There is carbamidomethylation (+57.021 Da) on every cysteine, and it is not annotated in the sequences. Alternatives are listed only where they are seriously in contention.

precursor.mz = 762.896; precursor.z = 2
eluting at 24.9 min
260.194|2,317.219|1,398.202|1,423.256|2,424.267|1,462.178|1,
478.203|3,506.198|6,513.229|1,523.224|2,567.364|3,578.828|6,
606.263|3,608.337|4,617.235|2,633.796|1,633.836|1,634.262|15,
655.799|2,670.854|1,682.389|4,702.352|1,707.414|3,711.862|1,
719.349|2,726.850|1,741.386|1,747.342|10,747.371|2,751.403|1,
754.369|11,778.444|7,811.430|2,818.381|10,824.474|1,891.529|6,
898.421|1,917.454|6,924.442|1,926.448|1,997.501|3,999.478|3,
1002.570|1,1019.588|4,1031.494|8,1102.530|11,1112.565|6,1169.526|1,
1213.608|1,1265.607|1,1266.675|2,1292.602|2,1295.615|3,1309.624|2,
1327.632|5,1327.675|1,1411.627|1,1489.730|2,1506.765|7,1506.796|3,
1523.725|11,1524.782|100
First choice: (pyro)-EEQHQLAVNAYLK
ID confidence: more likely than not, 70%
Peak assignments:
* 260.194 = y(2)
* 423.256 = y(3)
* 608.337 = y(5)
* 707.414 = y(6)
* 778.444 = y(7)
* 891.529 = y(8)
* 1019.588 = y(9)
* 578.828 = y(10)^2
* 506.198 = b(4)
* 634.262 = b(5)
* 747.342 = b(6)
* 818.381 = b(7)
* 917.454 = b(8)
* 1031.494 = b(9)
* 1102.530 = b(10)
* 1265.607 = b(11)
* 1002.570 = y(9)-NH3
* 617.235 = b(5)-NH3
* 478.203 = a(4)
* 606.263 = a(5)
* 719.349 = a(6)
* 754.369 = p-NH3^2
* 1524.782 = p
* 523.224 = internal EQHQ

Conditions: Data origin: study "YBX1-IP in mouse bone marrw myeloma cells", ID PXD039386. Organism: Mus musculus. Experimental condition: material: bone marrow myeloma cells; treatment: immunoprecipitation with anti-YBX1 antibody; extract: YBX1 immunoprecipitate, in-gel trypsin digest. Proteolysis: trypsin. Instrument: Q Exactive HF (fragmentation by CID).